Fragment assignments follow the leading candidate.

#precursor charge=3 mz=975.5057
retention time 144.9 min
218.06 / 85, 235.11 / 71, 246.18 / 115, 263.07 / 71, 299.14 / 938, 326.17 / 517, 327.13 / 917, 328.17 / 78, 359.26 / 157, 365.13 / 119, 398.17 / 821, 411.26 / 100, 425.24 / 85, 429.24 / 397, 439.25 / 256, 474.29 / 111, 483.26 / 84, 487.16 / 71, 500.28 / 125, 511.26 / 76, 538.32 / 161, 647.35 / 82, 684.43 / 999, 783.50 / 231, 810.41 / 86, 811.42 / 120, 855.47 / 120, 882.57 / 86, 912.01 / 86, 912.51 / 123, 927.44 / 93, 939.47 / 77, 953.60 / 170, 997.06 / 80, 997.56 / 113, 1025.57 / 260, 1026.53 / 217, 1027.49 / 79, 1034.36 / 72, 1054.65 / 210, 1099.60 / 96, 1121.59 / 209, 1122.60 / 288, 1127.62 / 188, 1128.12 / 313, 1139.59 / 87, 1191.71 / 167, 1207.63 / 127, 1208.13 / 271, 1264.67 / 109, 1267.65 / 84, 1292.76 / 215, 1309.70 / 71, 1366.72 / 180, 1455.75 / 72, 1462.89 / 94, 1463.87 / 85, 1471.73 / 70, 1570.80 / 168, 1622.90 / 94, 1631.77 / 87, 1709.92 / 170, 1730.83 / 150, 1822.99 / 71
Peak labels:
* 246.18 = y2 +VK
* 359.26 = y3 +L
* 474.29 = y4 +D
* 684.43 = y6 +PL
* 783.50 = y7 +V
* 882.57 = y8 +V
* 953.60 = y9 +A
* 1054.65 = y10 +T
* 1191.71 = y11 +H
* 1292.76 = y12 +T
* 1622.90 = y15 +C[Carbamidomethyl]GI
* 1709.92 = y16 +S
* 855.47 = y16++
* 1822.99 = y17 +L
* 912.01 = y17++
* 997.06 = y19++ +GL
* 1025.57 = y20++ +G
* 1127.62 = y22++ +GF
* 1207.63 = y23++ +C[Carbamidomethyl]
* 327.13 = b2 +YY
* 398.17 = b3 +A
* 511.26 = b4 +L
* 299.14 = a2
* 483.26 = a4
* 218.06 = int C[Carbamidomethyl]G
* 235.11 = int YA
* 326.17 = int PLD
* 365.13 = int C[Carbamidomethyl]GF
* 425.24 = int VPLD
* 439.25 = int PLDL
* 538.32 = int PLDLV
* 912.51 = y17++ 13C
* 997.56 = y19++ 13C
* 1128.12 = y22++ 13C
* 1208.13 = y23++ 13C
Interpretation: YYALC[Carbamidomethyl]GFGGLLSC[Carbamidomethyl]GITHTAVVPLDLVK
ID confidence: 99%
Alternative assignments: none in contention
Modified residues: carbamidomethylation on C5 and carbamidomethylation on C13 | Intensity explained: 71% | Precursor neutral mass: 2923.495 Da | Order not fixed by the main ion series: G6-F7, G9-L10, C13-I15, P22-L23, V26-K27

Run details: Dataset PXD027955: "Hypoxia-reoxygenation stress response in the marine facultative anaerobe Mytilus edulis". Species of origin: Mytilus edulis. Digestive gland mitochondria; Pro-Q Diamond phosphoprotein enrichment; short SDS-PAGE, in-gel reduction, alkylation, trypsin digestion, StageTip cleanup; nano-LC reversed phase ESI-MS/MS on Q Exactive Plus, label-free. Experimental condition: material: digestive gland mitochondria; extract: phosphoprotein enrichment; treatment: hypoxia-reoxygenation (10 min anoxia, 15 min reoxygenation). The proteins were cleaved with trypsin.